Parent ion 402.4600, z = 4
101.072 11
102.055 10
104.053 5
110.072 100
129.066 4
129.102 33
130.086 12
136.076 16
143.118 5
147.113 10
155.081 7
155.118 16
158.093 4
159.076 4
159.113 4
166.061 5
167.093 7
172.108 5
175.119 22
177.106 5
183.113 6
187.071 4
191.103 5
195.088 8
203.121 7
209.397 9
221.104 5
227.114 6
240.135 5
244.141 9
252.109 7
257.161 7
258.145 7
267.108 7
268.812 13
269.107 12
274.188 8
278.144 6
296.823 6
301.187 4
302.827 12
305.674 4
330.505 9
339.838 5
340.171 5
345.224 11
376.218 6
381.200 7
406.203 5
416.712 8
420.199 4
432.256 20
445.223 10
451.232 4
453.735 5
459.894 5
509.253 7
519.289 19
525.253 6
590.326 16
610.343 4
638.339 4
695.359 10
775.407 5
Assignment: SRHSGIGHGQASSAVR
Assignment confidence: 0.99
Chemical formula: C64H107N27O22
Share of listed intensity explained: 57%
Backbone bonds with an ion: 13 of 15
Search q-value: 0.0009
Protein match: Filaggrin (FLG, P20930)
Protein's organism: Homo sapiens
Termini: one end was not made by the enzyme
Assigned peaks:
  110.07 immonium H
  175.12 y1
  432.26 y4
  519.29 y5
  590.33 y6
  345.22 y3
  101.07 immonium Q
  695.36 b7
  445.22 b9^2
  244.14 b2
  195.09 int GH
  274.19 y2
  416.71 b8^2
  167.09 int GH-CO
  258.15 int SGI
  257.16 y2-NH3
  509.25 b10^2
  381.20 b3
  252.11 int GHG
  227.11 b2-NH3
  525.25 b5
  278.14 b8^3
  340.17 b10^3 iso1
  191.10 b3^2
  339.84 b10^3
  240.14 int SGI-H2O
  775.41 y8
  638.34 b6
  158.09 y1-NH3
  159.08 int AS
  610.34 a6

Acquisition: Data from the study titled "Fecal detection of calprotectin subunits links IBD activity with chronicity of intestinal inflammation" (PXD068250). The biological material was derived from Homo sapiens. Digest: trypsin. Instrument: Orbitrap Eclipse (fragmentation by HCD).